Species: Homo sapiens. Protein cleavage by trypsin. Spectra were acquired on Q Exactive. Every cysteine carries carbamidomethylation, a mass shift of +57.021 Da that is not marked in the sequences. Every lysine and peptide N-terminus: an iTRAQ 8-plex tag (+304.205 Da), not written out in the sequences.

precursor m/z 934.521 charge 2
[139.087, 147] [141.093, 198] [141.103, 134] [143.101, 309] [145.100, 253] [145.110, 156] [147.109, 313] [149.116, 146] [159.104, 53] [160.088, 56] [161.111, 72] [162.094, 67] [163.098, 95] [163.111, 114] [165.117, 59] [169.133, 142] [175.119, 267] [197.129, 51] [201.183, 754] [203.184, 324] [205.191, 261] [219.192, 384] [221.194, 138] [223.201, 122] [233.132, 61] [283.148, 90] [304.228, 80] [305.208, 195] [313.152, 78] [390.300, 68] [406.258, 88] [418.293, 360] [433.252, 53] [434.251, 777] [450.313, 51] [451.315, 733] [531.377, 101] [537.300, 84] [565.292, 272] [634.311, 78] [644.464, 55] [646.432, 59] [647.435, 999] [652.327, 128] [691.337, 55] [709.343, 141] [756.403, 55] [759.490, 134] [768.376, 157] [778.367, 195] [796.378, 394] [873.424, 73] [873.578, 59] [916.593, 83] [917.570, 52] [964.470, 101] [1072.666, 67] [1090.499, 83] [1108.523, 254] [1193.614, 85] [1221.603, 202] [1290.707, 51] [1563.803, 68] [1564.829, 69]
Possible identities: {"EMSGSPASGIPVK": "very strong, 99%"}
Mods: only the fixed ones
Formula: C67[13C]14H138N20[15N]2O25S
Explained intensity: 43%
Bond coverage: 9 of 12
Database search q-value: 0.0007
Precursor neutral mass: 1867.027 Da
Order taken from the database: P6-A7, S8-G9, P11-V12
Explained peaks:
y1: 451.315
y3: 647.435
y8: 1072.666
b1: 434.251
b2: 565.292
b3: 652.327
b4: 709.343
b5: 796.378
b7: 964.470
b9: 1108.523
b10: 1221.603
b3-H2O: 634.311
b4-H2O: 691.337
b5-H2O: 778.367
b9-H2O: 1090.499
a1: 406.258
a2: 537.300
a10: 1193.614
int PV-CO: 169.133
int PV: 197.129